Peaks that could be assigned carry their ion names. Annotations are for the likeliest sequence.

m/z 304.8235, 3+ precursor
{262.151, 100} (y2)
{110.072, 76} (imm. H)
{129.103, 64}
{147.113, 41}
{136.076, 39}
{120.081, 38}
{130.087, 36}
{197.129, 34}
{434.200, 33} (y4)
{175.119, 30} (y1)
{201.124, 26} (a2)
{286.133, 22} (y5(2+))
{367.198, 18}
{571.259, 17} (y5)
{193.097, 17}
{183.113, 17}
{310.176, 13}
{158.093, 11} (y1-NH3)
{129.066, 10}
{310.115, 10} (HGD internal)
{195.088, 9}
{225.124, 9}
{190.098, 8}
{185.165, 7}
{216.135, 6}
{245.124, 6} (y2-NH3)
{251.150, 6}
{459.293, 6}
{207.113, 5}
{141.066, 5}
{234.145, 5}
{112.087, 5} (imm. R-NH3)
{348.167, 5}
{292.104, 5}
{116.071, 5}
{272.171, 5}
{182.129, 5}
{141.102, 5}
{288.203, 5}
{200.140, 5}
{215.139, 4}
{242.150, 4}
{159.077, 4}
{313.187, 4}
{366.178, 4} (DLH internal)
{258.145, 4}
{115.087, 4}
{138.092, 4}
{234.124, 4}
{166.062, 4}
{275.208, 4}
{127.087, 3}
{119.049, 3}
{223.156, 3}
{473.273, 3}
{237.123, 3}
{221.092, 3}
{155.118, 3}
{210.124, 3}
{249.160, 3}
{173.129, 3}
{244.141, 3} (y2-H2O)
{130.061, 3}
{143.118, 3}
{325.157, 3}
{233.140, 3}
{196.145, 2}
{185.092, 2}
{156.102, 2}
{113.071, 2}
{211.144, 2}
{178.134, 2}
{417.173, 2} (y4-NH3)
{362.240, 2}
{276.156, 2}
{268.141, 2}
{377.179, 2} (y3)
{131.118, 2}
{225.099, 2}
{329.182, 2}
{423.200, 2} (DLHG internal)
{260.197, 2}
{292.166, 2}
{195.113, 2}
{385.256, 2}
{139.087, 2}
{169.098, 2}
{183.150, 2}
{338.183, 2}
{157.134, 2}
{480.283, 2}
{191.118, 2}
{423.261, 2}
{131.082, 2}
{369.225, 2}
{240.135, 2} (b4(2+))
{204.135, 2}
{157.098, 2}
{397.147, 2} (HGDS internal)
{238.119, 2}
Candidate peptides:
#1 LDLHGDSR (0.99)
PTMs: none
Chemical formula: C37H61N13O14
Mass error: +2.8 ppm
From protein: Carboxylesterase 1E (Ces1e, Q64176)
Residues: 306-313
Taxon: Mus musculus
Measured neutral mass: 911.449 Da
Residues the ladder does not order: L1-L3

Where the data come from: The sample comes from Mus musculus. Proteomic comparison of isolated lung alveolar type 2 cells from postnatal day 21 mice. Mice carry the surfactant protein C I73T knock-in mutation, with or without AT2-specific Emc3 deletion, and are compared with controls. The aim is to see how Emc3 loss changes the proteome altered by the mutation. Conditions of this sample: strain: C57BL/6J; material: isolated lung alveolar type 2 cells; genotype: Sftpc I73T knock-in with Emc3 deletion in AT2 cells (I73T/CreERT;Emc3 flox/flox). enzyme=trypsin. Setup: Q Exactive HF, HCD.